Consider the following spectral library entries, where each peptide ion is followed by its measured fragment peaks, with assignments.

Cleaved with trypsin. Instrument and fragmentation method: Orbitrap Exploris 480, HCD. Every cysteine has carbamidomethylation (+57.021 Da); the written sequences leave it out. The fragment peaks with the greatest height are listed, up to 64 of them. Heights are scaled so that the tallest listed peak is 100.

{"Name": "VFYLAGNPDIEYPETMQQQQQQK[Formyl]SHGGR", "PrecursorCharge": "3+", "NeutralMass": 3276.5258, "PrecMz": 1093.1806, "peak_list": [[120.081,24,"F immonium"],[136.075,36,"Y immonium"],[151.741,10],[160.995,10],[169.323,9],[213.087,18,"int(PD)"],[219.149,19,"a2+"],[247.144,61,"b2+"],[249.160,9],[289.162,30,"y3+"],[299.138,14],[311.139,15,"int(FY)"],[326.171,13,"y6-H2O++"],[348.190,11,"int(YLA)"],[356.190,13,"int(LAGN)"],[365.185,19],[410.206,74,"b3+"],[424.223,17,"int(FYL)"],[426.222,16,"y4+"],[428.250,21],[431.264,11],[455.213,29,"int(PDIE)"],[513.250,20,"y5+"],[590.277,11],[594.329,14,"b5+"],[618.273,11,"int(PDIEY)"],[623.351,13],[634.842,9],[669.339,12,"y6+"],[687.294,12],[720.371,11],[751.593,9],[797.402,13,"y7+"],[835.391,16,"y14++"],[843.369,9],[925.459,18,"y8+"],[939.934,9,"y16-NH3++"],[948.443,77,"y16++"],[981.282,9],[1021.466,13,"y17-NH3++"],[1029.972,26,"y17++"],[1030.477,43,"y17++ iso1"],[1053.521,15,"y9+"],[1094.995,28],[1151.039,20,"y19++"],[1151.536,35,"y19++ iso1"],[1181.601,10],[1200.048,15,"y20-NH3++"],[1248.562,23,"y21-NH3++"],[1257.075,100,"y21++"],[1306.096,16],[1309.630,16,"y11+"],[1314.583,12],[1334.605,10],[1342.609,28,"y23++"],[1343.351,9],[1378.126,11,"y24++"],[1378.621,42],[1437.691,12,"y12+"],[1895.882,37,"y16+"],[2293.928,11],[2446.415,15],[2647.500,10],[2839.307,10]]}
Confidence: fairly confident